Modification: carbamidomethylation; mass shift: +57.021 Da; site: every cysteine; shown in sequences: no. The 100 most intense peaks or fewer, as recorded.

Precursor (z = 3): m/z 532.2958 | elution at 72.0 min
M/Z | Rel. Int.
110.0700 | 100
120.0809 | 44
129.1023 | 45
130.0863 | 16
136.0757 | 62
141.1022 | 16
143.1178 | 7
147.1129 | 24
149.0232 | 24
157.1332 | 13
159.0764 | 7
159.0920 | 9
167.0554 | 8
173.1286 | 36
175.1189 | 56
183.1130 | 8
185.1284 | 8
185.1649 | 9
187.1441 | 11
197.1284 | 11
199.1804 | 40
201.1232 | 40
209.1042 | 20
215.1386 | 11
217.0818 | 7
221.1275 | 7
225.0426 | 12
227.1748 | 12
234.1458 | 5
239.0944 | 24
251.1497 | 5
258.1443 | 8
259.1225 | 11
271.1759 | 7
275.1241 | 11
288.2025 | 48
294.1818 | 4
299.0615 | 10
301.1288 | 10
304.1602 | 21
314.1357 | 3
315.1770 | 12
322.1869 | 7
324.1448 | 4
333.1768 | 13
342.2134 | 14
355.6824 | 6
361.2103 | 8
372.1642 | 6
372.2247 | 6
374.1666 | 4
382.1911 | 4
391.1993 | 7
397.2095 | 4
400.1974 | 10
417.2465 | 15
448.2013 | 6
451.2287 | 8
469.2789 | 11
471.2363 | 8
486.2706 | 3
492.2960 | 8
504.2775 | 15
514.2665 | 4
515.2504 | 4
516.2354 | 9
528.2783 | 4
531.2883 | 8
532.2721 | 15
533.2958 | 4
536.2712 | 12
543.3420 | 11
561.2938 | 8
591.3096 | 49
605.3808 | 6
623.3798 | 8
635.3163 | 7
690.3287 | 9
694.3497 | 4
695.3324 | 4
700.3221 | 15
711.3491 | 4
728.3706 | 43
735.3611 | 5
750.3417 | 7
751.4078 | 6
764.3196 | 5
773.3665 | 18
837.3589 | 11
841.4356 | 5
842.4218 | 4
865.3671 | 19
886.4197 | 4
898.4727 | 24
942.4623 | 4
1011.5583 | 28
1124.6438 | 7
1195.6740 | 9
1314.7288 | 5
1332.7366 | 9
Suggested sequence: VYHAILGIHSLSER
Match confidence: secure, 99%
Modified residues: none; Mass error: +1.8 ppm; Explained intensity: 34%; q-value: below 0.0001; Source protein: Dolichyl-diphosphooligosaccharide--protein glycosyltransferase subunit 2 (G4LWX4); Location: 58-71; Organism: Schistosoma mansoni; Precursor neutral mass: 1593.866 Da; Residues whose order the peaks leave open: V1-Y2, G7-I8, L11-S12
What each peak is: 110.07 immonium H; 136.08 immonium Y; 175.12 y1; 304.16 y2; 322.19 HAI internal; 355.68 y6-H2O²⁺; 372.16 YHA internal; 374.17 y3-NH3; 382.19 b3-H2O; 400.20 b3; 471.24 b4; 486.27 y4-H2O; 504.28 y4; 591.31 y5; 711.35 y6-NH3; 728.37 y6; 898.47 y8; 1011.56 y9; 1124.64 y10; 1195.67 y11; 1314.73 y12-H2O; 1332.74 y12

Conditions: organism=Schistosoma mansoni. Recorded for this sample: material: male posterior third (back end); time: adult, 45 days after mouse infection; sex: male. Digested with trypsin.